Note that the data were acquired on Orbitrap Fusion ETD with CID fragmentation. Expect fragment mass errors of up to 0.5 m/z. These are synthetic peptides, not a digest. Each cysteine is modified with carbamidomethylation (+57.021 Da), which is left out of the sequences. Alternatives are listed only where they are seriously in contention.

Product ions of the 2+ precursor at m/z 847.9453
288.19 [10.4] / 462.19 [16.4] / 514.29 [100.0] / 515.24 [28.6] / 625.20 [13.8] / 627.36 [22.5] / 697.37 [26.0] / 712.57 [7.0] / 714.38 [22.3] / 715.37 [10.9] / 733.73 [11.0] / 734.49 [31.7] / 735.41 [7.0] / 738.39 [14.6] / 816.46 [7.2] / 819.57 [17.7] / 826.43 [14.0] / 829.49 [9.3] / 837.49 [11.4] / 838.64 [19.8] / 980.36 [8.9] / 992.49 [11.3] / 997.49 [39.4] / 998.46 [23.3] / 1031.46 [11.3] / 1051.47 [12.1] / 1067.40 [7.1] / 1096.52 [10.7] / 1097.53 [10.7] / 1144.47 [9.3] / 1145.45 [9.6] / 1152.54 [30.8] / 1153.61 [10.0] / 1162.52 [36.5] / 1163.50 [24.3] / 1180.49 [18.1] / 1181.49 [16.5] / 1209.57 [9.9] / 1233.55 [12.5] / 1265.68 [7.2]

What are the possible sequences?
{"SVDQITDVVLYSLDK": "99%"}

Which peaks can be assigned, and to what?
y4 at 462.19, y5 at 625.20, b6-NH3 at 627.36, y12^2 at 697.37, y6 at 738.39, y7 at 837.49, y9 at 1051.47, y10 at 1152.54, y10 isotope at 1153.61, b11 at 1233.55, y11 at 1265.68

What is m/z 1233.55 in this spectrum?
m/z 1233.55, ion b11, the first 11 residues (SVDQITDVVLY), charge 1+.

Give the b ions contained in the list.
b11.

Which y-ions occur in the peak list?
y4, y5, y6, y7, y9, y10, y11 and y12.